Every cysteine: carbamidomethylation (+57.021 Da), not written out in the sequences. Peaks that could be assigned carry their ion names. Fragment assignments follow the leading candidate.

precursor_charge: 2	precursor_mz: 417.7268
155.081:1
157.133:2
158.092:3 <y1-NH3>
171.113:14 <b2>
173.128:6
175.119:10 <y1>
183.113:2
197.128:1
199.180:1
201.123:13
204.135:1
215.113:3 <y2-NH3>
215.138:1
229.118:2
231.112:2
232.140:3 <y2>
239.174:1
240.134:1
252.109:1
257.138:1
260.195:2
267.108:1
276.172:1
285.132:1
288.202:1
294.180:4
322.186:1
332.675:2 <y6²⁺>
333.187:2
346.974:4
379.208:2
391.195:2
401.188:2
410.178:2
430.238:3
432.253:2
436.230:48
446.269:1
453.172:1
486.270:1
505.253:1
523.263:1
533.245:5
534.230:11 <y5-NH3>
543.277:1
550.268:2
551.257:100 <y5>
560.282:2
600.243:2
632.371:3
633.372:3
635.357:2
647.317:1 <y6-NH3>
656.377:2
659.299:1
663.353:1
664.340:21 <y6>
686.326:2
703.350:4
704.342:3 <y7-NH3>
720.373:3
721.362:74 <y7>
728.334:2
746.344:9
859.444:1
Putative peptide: IGIM(diox)VGGR
Match probability: 0.85
Other possibilities: another sequence or form (confidence 0.15)
Share of listed intensity explained: 59%
Cleavages seen: 5 of 7
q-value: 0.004
Precursor neutral mass: 833.439 Da

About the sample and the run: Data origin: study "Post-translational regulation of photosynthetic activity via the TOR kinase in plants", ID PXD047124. Taxonomy: Nicotiana benthamiana. Recorded for this sample: material: leaf; treatment: biotin labelling; extract: streptavidin enrichment of biotinylated proteins. Protease used: trypsin. Note that the data were acquired on Q Exactive with HCD fragmentation.